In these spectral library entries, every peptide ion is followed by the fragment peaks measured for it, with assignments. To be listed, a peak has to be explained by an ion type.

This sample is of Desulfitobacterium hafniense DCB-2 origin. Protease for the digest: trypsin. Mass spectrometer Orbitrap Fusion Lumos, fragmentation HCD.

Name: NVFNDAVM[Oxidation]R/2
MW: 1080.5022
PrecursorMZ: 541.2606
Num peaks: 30
112.087 14 R-NH3 immonium
120.081 240 F immonium
158.093 23 y1-NH3
175.120 118 y1
186.125 999 a2
214.120 133 b2
258.157 50 y2-CH4SO
286.141 12 int. DAV
301.116 74 int. NDA
305.129 25 y2-NH3
322.156 28 y2
343.178 15 b3-H2O
357.226 70 y3-CH4SO
361.189 34 b3
377.147 89 int. FND
400.185 24 int. NDAV
404.199 10 y3-NH3
421.225 30 y3
428.264 295 y4-CH4SO
448.185 61 int. FNDA
484.241 12 y8(2+)
492.262 83 y4
543.291 130 y5-CH4SO
607.289 53 y5
657.334 318 y6-CH4SO
704.305 13 y6-NH3
721.333 88 y6
804.403 839 y7-CH4SO
868.401 127 y7
903.472 16 y8-CH4SO
Confidence: almost certain, 99%

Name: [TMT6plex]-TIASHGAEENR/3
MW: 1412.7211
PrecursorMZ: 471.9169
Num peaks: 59
102.056 20 E immonium
110.072 941 H immonium
112.088 27 R-NH3 immonium
158.093 62 y1-NH3
167.094 32 int. HG-CO
173.093 11 int. AE-CO
175.120 144 y1
195.089 53 int. HG
197.104 52 int. SH-CO
201.088 21 int. AE
207.089 13 int. SH-H2O
225.099 42 int. SH
226.083 14 int. EN-H2O
230.171 74 tag ion
241.083 25 int. EE-H2O
244.094 12 int. EN
258.110 31 int. GAE
259.094 28 int. EE
272.137 121 y2-NH3
282.121 11 int. SHG
289.163 244 y2
303.225 42 a1
331.220 228 b1
361.216 42 b5-H2O(2+)
370.221 88 b5(2+)
387.153 16 int. GAEE
389.726 24 b6-H2O(2+)
395.170 13 int. HGAE
398.732 137 b6(2+)
400.196 16 y3-H2O
401.180 29 y3-NH3
406.688 107 y7(2+)
416.310 81 a2
418.207 109 y3
426.294 29 b2-H2O
434.251 39 b7(2+)
444.305 351 b2
450.205 12 y8(2+)
487.347 75 a3
498.773 33 b8(2+)
515.343 602 b3
529.239 27 y4-H2O
530.224 12 y4-NH3
547.250 124 y4
563.295 13 b9(2+)
563.796 16 b9(2+) iso1
574.380 170 a4
584.364 245 b4-H2O
601.261 12 y5-NH3
602.375 682 b4
618.287 207 y5
657.299 25 y6-H2O
658.283 65 y6-NH3
675.309 999 y6
739.435 11 b5
812.368 82 y7
881.391 18 y8-H2O
899.401 53 y8
970.438 41 y9
Confidence: almost certain, 99%

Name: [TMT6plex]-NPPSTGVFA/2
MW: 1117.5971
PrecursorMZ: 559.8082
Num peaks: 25
120.081 999 F immonium
159.077 11 int. TG
230.171 172 tag ion
237.124 269 y2
264.135 13 int. PPS-H2O
282.146 20 int. PPS
316.220 47 a1
343.163 12 int. PSTG
344.215 529 b1
383.194 19 int. PPST
440.216 101 int. PPSTG
441.268 144 b2
539.285 57 int. PPSTGV
597.359 17 a4
607.343 33 b4-H2O
625.354 65 b4
698.407 33 a5
708.391 24 b5-H2O
726.402 105 b5
755.428 79 a6
765.412 63 b6-H2O
766.400 30 b6-NH3
783.423 729 b6
854.497 247 a7
882.492 182 b7
Confidence: almost certain, 99%